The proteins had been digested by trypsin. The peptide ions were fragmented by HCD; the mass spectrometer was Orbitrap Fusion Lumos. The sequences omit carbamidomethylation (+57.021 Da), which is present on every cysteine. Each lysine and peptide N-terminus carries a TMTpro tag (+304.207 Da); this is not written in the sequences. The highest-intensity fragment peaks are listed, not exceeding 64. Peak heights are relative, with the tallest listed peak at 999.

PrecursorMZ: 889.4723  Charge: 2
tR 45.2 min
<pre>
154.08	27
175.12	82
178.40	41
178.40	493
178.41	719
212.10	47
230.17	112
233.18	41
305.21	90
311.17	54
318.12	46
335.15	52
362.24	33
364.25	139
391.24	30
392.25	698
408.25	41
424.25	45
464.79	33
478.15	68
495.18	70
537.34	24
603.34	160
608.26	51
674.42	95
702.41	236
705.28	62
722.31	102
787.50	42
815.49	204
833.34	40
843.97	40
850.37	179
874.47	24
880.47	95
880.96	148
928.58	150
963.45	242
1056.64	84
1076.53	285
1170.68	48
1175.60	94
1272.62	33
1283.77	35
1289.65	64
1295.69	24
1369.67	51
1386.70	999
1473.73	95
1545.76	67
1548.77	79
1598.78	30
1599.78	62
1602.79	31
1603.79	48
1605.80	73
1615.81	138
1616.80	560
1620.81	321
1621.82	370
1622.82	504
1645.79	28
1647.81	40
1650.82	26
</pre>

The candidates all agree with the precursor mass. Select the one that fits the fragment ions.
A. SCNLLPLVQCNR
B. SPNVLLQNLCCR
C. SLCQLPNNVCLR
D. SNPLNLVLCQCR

The peptide is SPNVLLQNLCCR (B).

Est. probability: 99%
Assigned peaks: 175.12 -> y1 | 212.10 -> internal-PN | 305.21 -> cleaved tag | 311.17 -> internal-PNV | 318.12 -> y2-NH3 | 335.15 -> y2 | 364.25 -> a1 | 392.25 -> b1 | 424.25 -> internal-PNVL | 478.15 -> y3-NH3 | 495.18 -> y3 | 537.34 -> internal-PNVLL | 603.34 -> b3 | 608.26 -> y4 | 674.42 -> a4 | 702.41 -> b4 | 705.28 -> y5-NH3 | 722.31 -> y5 | 787.50 -> a5 | 815.49 -> b5 | 833.34 -> y6-NH3 | 850.37 -> y6 | 880.47 -> prec-H2O++ | 880.96 -> prec-NH3++ | 928.58 -> b6 | 963.45 -> y7 | 1056.64 -> b7 | 1076.53 -> y8 | 1170.68 -> b8 | 1175.60 -> y9 | 1272.62 -> y10-NH3 | 1283.77 -> b9 | 1289.65 -> y10 | 1369.67 -> y11-NH3 | 1386.70 -> y11